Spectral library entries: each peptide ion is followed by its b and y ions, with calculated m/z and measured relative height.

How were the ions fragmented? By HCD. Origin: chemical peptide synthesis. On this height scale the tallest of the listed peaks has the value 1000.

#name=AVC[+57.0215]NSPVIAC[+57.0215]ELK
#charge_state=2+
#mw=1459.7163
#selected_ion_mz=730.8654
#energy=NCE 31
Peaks
147.113[100] "y1"|171.113[170] "b2"|260.197[130] "y2"|331.143[190] "b3"|389.239[30] "y3"|445.186[20] "b4"|465.260[60] "y8^2"|532.218[100] "b5"
549.270[210] "y4"|620.307[470] "y5"|645.813[40] "y11^2"|733.391[320] "y6"|832.460[100] "y7"|929.512[1000] "y8"|1016.544[370] "y9"|1130.587[310] "y10"
1290.618[200] "y11"

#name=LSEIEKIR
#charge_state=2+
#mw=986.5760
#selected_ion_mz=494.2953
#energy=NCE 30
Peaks
175.119[200] "y1"|201.123[250] "b2"|288.203[90] "y2"|329.716[140] "y5^2"|330.166[190] "b3"|394.237[230] "y6^2"|416.298[260] "y3"|437.753[1000] "y7^2"
443.250[60] "b4"|545.341[660] "y4"|572.293[10] "b5"|658.425[630] "y5"|700.388[20] "b6"|787.467[630] "y6"|813.472[20] "b7"|874.499[760] "y7"

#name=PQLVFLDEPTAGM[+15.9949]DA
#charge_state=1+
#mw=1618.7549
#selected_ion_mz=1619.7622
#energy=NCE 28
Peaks
226.119[70] "b2"|339.203[110] "b3"|409.139[20] "y4"|438.271[160] "b4"|480.176[50] "y5"|581.224[20] "y6"|585.340[130] "b5"|678.276[1000] "y7"
698.424[250] "b6"|807.319[290] "y8"|813.451[380] "b7"|922.346[100] "y9"|942.493[690] "b8"|1035.430[160] "y10"|1039.546[30] "b9"|1140.594[120] "b10"
1182.498[270] "y11"|1211.631[320] "b11"|1268.652[90] "b12"|1281.567[50] "y12"|1394.651[40] "y13"|1415.688[80] "b13"|1530.714[120] "b14"

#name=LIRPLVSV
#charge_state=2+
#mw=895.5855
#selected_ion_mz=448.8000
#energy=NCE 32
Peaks
118.086[430] "y1"|205.118[940] "y2"|227.175[110] "b2"|297.210[50] "b5^2"|304.187[20] "y3"|383.277[290] "b3"|390.261[50] "b7^2"|480.329[30] "b4"
514.324[30] "y5"|593.413[730] "b5"|670.425[240] "y6"|692.482[1000] "b6"|779.514[410] "b7"|783.509[200] "y7"

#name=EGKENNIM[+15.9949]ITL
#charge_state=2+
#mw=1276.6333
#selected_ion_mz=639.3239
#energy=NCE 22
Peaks
132.102[80] "y1"|233.150[960] "y2"|346.234[190] "y3"|466.711[370] "b8^2"|493.269[240] "y4"|523.253[460] "b9^2"|573.777[1000] "b10^2"|606.353[60] "y5"
672.295[70] "b6"|785.379[200] "b7"|932.414[380] "b8"|1045.498[570] "b9"|1146.546[80] "b10"

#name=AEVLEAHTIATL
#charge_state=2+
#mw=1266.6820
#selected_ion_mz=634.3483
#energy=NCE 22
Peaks
132.102[180] "y1"|201.087[380] "b2"|233.150[740] "y2"|300.155[340] "b3"|304.187[200] "y3"|413.239[100] "b4"|482.759[70] "b9^2"|484.774[20] "y9^2"
518.277[240] "b10^2"|534.308[120] "y10^2"|542.282[60] "b5"|568.801[470] "b11^2"|613.319[30] "b6"|655.377[40] "y6"|726.414[130] "y7"|750.378[30] "b7"
851.426[80] "b8"|855.457[290] "y8"|964.510[440] "b9"|968.541[400] "y9"|1035.547[1000] "b10"|1067.609[240] "y10"|1136.595[210] "b11"

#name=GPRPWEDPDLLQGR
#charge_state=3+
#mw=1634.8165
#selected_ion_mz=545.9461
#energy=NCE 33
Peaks
155.081[40] "b2"|175.119[150] "y1"|232.140[220] "y2"|237.145[30] "y4^2"|293.687[20] "y5^2"|297.661[70] "b5^2"|311.183[250] "b3"|360.199[700] "y3"
362.182[110] "b6^2"|399.727[590] "y7^2"|408.235[20] "b4"|419.696[160] "b7^2"|457.241[30] "y8^2"|468.222[50] "b8^2"|473.283[930] "y4"|525.736[60] "b9^2"
582.278[90] "b10^2"|586.367[680] "y5"|594.315[310] "b5"|638.820[10] "b11^2"|701.394[510] "y6"|723.357[340] "b6"|741.378[30] "y12^2"|798.447[540] "y7"
838.384[1000] "b7"|913.474[70] "y8"|1042.516[10] "y9"|1050.464[290] "b9"|1163.548[60] "b10"

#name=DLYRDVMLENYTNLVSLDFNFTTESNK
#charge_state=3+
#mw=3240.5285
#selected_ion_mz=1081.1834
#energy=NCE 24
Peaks
147.113[70] "y1"|261.156[50] "y2"|348.188[140] "y3"|477.230[90] "y4"|568.276[60] "b9^2"|578.278[110] "y5"|625.298[70] "b10^2"|663.310[40] "b5"
679.326[150] "y6"|706.829[130] "b11^2"|751.362[50] "y13^2"|757.353[50] "b12^2"|762.378[110] "b6"|814.375[150] "b13^2"|826.394[120] "y7"|870.917[1000] "b14^2"
893.419[170] "b7"|920.451[100] "b15^2"|940.437[220] "y8"|963.967[40] "b16^2"|1006.503[280] "b8"|1087.505[200] "y9"|1135.545[180] "b9"|1202.532[430] "y10"
1208.578[40] "b20^2"|1249.588[150] "b10"|1282.112[160] "b21^2"|1315.616[250] "y11"|1402.649[720] "y12"|1412.651[80] "b11"|1501.717[290] "y13"|1513.699[60] "b12"
1614.801[50] "y14"|1627.742[60] "b13"|1740.826[50] "b14"|1829.892[60] "y16"

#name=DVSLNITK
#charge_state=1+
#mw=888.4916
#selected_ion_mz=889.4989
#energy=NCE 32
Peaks
147.113[160] "y1"|215.103[460] "b2"|248.160[560] "y2"|302.135[1000] "b3"|361.245[500] "y3"|415.219[390] "b4"|475.287[770] "y4"|529.262[820] "b5"
588.372[250] "y5"|642.346[530] "b6"|675.404[400] "y6"|774.472[90] "y7"

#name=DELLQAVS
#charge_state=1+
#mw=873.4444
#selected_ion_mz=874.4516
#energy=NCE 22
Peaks
245.077[50] "b2"|358.161[280] "b3"|404.214[220] "y4"|471.245[270] "b4"|517.298[70] "y5"|599.304[230] "b5"|630.382[20] "y6"|670.341[1000] "b6"
769.409[910] "b7"

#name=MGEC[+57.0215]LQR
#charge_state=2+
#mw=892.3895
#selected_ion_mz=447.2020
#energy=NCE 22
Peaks
175.119[130] "y1"|189.069[220] "b2"|288.650[10] "y4^2"|303.178[140] "y2"|318.112[150] "b3"|353.171[80] "y5^2"|381.682[70] "y6^2"|416.262[130] "y3"
478.142[50] "b4"|576.292[320] "y4"|591.227[30] "b5"|705.335[250] "y5"|719.285[30] "b6"|762.356[1000] "y6"

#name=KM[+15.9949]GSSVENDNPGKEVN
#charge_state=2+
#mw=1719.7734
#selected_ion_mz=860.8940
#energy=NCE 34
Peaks
133.061[260] "y1"|232.129[110] "y2"|276.138[150] "b2"|420.191[80] "b4"|489.267[200] "y4"|507.223[70] "b5"|539.727[80] "b10^2"|546.288[100] "y5"
606.292[170] "b6"|643.341[1000] "y6"|680.812[90] "b13^2"|723.329[60] "y14^2"|735.334[170] "b7"|745.333[920] "b14^2"|757.384[240] "y7"|794.867[430] "b15^2"
849.377[110] "b8"|872.411[80] "y8"|964.404[250] "b9"|986.454[130] "y9"|1078.447[640] "b10"|1115.496[100] "y10"|1232.521[150] "b12"